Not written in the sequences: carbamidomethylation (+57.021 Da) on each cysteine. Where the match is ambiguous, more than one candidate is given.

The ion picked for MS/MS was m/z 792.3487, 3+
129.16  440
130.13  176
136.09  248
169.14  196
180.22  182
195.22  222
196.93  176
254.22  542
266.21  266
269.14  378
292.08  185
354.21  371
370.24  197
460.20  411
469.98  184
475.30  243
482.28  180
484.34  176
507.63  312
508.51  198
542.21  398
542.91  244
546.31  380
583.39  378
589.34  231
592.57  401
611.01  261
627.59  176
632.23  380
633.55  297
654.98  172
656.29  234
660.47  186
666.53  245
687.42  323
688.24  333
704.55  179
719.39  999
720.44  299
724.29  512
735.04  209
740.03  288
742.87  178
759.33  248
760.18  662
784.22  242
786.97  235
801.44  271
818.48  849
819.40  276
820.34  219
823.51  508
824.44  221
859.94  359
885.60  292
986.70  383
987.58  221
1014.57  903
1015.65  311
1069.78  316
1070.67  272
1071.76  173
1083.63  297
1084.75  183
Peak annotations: y3(2+) +SPR at 180.22 | y4 +T at 460.20 | y7 +SGD at 719.39 | y8 +V at 818.48 | y10 +PV at 1014.57 | y10(2+) at 507.63 | b3 +TDH at 354.21 | b5 +GA at 482.28 | b7 +EI at 724.29 | y2-H2O at 254.22 | y8-NH3 at 801.44 | y11-H3PO4 at 1083.63 | b8 or b15-H3PO4(2+) at 823.51 | prec-H3PO4(3+) at 760.18 | y7 M+1 at 720.44 | y8 M+1 at 819.40 | y10 M+1 at 1015.65 | y11-H3PO4 M+1 at 1084.75
Rank 1: TDHGAEIVY[Phospho]KS[Phospho]PVVSGDTSPR [99%]
Calculated mass: 2374.0243 Da
Mass error: -0.0 ppm
Backbone bonds with an ion: 8 of 20
Source protein: Microtubule-associated protein tau (MAPT, P10636)
Position in protein: 703-723
Observed mass: 2374.024 Da

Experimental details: Taxon: Homo sapiens. Sample conditions: material: fresh frozen brain tissue; clinical group: normal brain. Instrument | Orbitrap Fusion Lumos. Low-resolution MS/MS; allow 0.5 m/z on fragment masses.